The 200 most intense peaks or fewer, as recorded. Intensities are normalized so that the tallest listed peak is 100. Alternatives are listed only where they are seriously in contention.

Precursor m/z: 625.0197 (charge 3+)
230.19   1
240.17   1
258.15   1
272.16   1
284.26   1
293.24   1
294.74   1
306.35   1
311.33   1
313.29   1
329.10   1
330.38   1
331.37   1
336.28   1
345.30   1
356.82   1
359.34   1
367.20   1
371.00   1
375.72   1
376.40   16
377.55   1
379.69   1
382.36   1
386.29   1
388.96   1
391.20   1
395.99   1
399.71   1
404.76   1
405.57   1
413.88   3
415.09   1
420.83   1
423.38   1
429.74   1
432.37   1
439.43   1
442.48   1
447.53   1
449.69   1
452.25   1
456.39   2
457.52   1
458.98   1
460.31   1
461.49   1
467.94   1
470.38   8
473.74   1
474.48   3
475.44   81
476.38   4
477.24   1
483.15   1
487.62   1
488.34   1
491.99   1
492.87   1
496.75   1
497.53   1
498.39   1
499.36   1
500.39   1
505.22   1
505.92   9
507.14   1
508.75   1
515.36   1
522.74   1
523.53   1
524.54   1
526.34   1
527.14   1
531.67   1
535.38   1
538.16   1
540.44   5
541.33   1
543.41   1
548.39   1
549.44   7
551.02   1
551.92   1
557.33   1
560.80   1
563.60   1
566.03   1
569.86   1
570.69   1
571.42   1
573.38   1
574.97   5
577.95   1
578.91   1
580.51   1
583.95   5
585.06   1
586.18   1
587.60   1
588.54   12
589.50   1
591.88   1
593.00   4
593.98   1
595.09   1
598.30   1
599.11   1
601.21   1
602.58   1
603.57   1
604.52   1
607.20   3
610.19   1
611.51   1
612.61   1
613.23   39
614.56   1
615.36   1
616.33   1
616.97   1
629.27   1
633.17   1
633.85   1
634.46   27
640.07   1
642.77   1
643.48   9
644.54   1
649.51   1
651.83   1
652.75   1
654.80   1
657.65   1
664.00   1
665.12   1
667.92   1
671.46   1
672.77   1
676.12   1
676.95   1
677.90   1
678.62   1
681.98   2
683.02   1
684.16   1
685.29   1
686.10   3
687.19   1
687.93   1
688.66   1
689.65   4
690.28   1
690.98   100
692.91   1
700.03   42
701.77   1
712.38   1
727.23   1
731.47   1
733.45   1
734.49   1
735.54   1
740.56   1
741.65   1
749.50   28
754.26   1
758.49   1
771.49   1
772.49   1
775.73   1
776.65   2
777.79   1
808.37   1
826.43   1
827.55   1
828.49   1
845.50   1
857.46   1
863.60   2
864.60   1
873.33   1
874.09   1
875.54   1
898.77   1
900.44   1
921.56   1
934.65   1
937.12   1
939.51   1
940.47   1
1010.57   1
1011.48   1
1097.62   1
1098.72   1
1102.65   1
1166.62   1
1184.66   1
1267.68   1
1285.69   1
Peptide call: [TMT6plex]-HEDTNLASSTIVK[TMT6plex] (99%)
Formula: C75[13C]8H139N19[15N]2O27
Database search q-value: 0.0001
Stretches of unproven order: H1-N5
Interpreted peaks: 376.40 -> y1; 377.55 -> y1 isotope; 413.88 -> b5 2+; 470.38 -> b6 2+; 475.44 -> y2; 476.38 -> y2 isotope; 505.92 -> b7 2+; 540.44 -> b8-H2O 2+; 549.44 -> b8 2+; 583.95 -> b9-H2O 2+; 588.54 -> y3; 589.50 -> y3 isotope; 593.00 -> b9 2+; 634.46 -> b10-H2O 2+; 643.48 -> b10 2+; 690.98 -> b11-H2O 2+; 700.03 -> b11 2+; 749.50 -> b12 2+; 863.60 -> y6; 864.60 -> y6 isotope

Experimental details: In terms of species, the sample is from Homo sapiens. Conditions of this sample: run type: fraction series; strain: Jurkat; material: cells; health: T-cell acute lymphoblastic leukemia cell line; time: 4 hours; tmt channels: vehicle (DMSO) x3, ALV1 1 µM, ALV2 1 µM; fraction: 21. Proteolysis: trypsin. Mass spectrometer Orbitrap Fusion Lumos, fragmentation CID. Fragments were measured at unit resolution, so match them within 0.5 m/z.